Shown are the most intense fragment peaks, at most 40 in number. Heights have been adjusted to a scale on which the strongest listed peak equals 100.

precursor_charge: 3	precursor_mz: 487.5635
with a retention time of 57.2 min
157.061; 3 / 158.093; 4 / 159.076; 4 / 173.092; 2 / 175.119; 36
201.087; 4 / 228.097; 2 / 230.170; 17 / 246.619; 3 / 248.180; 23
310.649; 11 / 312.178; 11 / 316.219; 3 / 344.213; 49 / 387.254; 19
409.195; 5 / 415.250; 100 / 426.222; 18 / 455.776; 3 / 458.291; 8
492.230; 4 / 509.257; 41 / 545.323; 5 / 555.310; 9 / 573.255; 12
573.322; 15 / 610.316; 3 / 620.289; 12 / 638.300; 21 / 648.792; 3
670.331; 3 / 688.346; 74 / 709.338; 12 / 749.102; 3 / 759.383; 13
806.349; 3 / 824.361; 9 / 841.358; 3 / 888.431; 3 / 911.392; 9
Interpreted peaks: 175.119 is y1, 312.178 is y2, 426.222 is y3, 573.255 is y4, 344.213 is b1, 415.250 is b2, 573.322 is b4, 688.346 is b5, 759.383 is b6, 888.431 is b7, 158.093 is y1-NH3, 409.195 is y3-NH3, 509.257 is y4-CH4SO, 638.300 is y5-CH4SO, 709.338 is y6-CH4SO, 824.361 is y7-CH4SO, 911.392 is y8-CH4SO, 555.310 is b4-H2O, 670.331 is b5-H2O, 316.219 is a1, 387.254 is a2, 458.291 is a3, 545.323 is a4, 159.076 is internal AS, 173.092 is internal AE-CO, 201.087 is internal AE, 230.170 is intact tag
Best candidate: (+229.16)-NAASDAEM(+15.99)NHR, probability 0.99
Chemical formula: C54[13C]4H94N19[15N]O22S; Calculated monoisotopic mass: 1459.6677 Da; Precursor error: +0.7 ppm; Share of listed intensity explained: 87%; Bond coverage: 9 of 10; Protein: A-kinase anchor protein 13 (AKAP13, Q12802); Taxon: Homo sapiens; Neutral mass: 1459.669 Da; Residues whose order the peaks leave open: A3-S4

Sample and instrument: Sample species: Homo sapiens. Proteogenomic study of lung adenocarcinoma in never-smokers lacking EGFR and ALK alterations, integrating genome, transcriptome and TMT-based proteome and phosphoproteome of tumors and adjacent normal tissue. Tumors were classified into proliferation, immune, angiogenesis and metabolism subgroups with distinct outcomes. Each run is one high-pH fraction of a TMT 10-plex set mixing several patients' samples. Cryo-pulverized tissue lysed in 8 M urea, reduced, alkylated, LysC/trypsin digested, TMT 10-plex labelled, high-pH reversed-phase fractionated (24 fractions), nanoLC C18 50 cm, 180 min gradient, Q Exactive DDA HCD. Conditions of this sample: material: lung tissue; clinical group: never-smoker lung adenocarcinoma without EGFR or ALK alteration; extract: tryptic peptides, high-pH reversed-phase fraction, global proteome; fraction: 1. Peptides were generated by digestion with trypsin. The instrument was Q Exactive, and the fragmentation method was HCD.